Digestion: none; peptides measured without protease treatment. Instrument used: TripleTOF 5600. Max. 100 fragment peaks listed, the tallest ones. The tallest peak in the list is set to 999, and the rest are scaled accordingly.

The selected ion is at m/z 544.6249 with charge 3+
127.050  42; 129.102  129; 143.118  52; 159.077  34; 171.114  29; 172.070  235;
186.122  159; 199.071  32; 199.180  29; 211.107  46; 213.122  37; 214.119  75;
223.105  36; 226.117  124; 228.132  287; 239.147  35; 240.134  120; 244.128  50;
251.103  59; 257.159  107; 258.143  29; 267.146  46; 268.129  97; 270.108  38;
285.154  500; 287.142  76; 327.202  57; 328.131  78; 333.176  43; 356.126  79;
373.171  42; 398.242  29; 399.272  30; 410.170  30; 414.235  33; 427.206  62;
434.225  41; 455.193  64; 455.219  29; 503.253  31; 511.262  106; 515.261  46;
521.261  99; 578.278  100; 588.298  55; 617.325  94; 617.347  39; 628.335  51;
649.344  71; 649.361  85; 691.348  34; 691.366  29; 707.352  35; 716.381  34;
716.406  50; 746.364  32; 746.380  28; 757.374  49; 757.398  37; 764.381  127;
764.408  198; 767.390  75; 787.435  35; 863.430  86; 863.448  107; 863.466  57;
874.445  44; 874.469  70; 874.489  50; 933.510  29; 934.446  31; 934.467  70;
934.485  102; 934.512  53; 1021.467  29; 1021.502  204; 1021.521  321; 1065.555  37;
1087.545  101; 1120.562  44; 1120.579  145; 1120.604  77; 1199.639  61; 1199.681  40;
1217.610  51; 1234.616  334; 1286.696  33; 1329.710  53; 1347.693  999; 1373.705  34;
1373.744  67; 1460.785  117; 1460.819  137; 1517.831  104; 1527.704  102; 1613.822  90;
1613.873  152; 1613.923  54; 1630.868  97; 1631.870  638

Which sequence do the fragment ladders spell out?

With a charge of 3+, the precursor at m/z 544.6249 amounts to 1630.853 Da as a neutral molecule.

y ions, from the C-terminus, starting at water plus a proton (19.018):
y? 333.176: +314.158 = a gap, perhaps K + W
y? 434.225: +101.049 = T
y? 521.261: +87.036 = S
y? 649.344: +128.083 = K
y? 764.381: +115.037 = D
y? 863.448: +99.067 = V
y? 934.485: +71.037 = A
y? 1021.521: +87.036 = S
y? 1120.579: +99.058 = V
y? 1234.616: +114.037 = N
y? 1347.693: +113.077 = L/I
y? 1460.785: +113.092 = L/I
Gap from the last y ion to MH+: 171.08 = a gap, perhaps G + N

b-ion series, N-terminus onward, starting at 1.007 (a proton):
b2 172.070: +171.063 = a gap, perhaps G + N
b3 285.154: +113.084 = L/I
b4 398.242: +113.088 = L/I

The steps fix [gap 171.063]LLNVSAVDKST[gap 314.158], where a mass stands for residues that they leave open. I and L are not distinguished.

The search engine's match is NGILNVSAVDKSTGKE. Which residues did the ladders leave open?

171.063: NG, 171.064 by calculation
314.158: GKE, 314.159 by calculation
Its calculated mass is 1630.853 Da, and the precursor gives 1630.853.

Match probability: 99%
Fragment ions: y3 +GKE at 333.18; y4 +T at 434.23; y5 +S at 521.26; y6 +K at 649.34; y7 +D at 764.38; y8 +V at 863.45; y9 +A at 934.49; y10 +S at 1021.52; y10++ at 511.26; y11 +V at 1120.58; y12 +N at 1234.62; y13 +L at 1347.69; y14 +I at 1460.79; y15 +G at 1517.83; b2 +NG at 172.07; b3 +I at 285.15; b4 +L at 398.24; y2-H2O at 258.14; y5-H2O at 503.25; y7-H2O at 746.36; y12-NH3 at 1217.61; y13-H2O at 1329.71; b3-H2O at 267.15; b3-NH3 at 268.13; a3 at 257.16; prec at 1631.87; int GI-CO at 143.12; int SA at 159.08; int GI at 171.11; int GK at 186.12; int NV at 214.12; int DK at 244.13; int LNV at 327.20; int SAVD at 373.17; int LNVS at 414.24